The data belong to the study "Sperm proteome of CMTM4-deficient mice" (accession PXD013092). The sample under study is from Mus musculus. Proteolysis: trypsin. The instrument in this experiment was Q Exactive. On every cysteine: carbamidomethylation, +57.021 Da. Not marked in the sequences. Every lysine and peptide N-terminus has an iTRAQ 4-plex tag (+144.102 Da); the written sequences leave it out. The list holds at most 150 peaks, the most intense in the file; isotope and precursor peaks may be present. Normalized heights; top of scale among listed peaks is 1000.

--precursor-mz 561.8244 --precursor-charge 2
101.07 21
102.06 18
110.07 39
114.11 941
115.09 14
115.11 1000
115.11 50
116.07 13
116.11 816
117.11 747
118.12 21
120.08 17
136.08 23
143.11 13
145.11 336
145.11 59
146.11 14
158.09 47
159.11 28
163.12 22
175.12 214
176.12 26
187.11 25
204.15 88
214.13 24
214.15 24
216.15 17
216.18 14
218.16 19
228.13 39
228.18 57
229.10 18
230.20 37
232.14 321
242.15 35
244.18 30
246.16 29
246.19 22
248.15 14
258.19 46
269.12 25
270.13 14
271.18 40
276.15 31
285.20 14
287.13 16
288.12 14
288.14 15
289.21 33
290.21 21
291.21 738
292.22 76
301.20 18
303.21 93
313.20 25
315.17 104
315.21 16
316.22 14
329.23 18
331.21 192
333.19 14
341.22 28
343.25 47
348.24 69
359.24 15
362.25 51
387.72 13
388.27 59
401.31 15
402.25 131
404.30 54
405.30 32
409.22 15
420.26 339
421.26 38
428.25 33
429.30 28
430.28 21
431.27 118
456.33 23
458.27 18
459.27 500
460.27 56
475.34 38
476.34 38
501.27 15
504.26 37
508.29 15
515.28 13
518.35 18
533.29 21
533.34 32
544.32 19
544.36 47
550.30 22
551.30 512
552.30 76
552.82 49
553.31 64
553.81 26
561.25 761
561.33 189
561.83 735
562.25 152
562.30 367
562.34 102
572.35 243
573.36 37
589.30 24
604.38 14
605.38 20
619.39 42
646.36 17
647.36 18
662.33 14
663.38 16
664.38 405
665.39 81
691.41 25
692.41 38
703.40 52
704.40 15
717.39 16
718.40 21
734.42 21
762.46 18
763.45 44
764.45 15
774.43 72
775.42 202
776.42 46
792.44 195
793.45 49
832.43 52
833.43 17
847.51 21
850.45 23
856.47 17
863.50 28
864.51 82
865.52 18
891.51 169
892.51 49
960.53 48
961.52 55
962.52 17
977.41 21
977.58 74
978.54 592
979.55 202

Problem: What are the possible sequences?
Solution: SVQLMEK
Match confidence: 0.99

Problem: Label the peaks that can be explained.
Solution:
101.07,imm. Q
102.06,imm. E
114.11,tag reporter
115.11,tag reporter
115.11,tag reporter
116.11,tag reporter
117.11,tag reporter
118.12,tag reporter iso1
145.11,intact tag
146.11,intact tag iso1
204.15,a1
214.15,internal QL-CO
228.13,internal VQ
232.14,b1
242.15,internal QL
291.21,y1
292.22,y1 iso1
303.21,a2
313.20,b2-H2O
331.21,b2
341.22,internal VQL
387.72,y5-H2O++
402.25,y2-H2O
420.26,y2
421.26,y2 iso1
431.27,a3
459.27,b3
460.27,b3 iso1
533.29,y3-H2O
544.36,a4
551.30,y3
552.30,y3 iso1
552.82,precursor-H2O++
553.31,precursor-NH3++
553.81,precursor-NH3++ iso1
561.83,precursor++
572.35,b4
573.36,b4 iso1
647.36,y4-NH3
664.38,y4
665.39,y4 iso1
703.40,b5
704.40,b5 iso1
774.43,y5-H2O
775.42,y5-NH3
776.42,y5-NH3 iso1
792.44,y5
793.45,y5 iso1
832.43,b6
833.43,b6 iso1
891.51,y6
892.51,y6 iso1

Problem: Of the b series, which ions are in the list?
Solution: b1, b2, b3, b4, b5 and b6.

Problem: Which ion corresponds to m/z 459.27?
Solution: At m/z 459.27 the ion is b3, which denotes the first 3 residues (SVQ), charge 1+.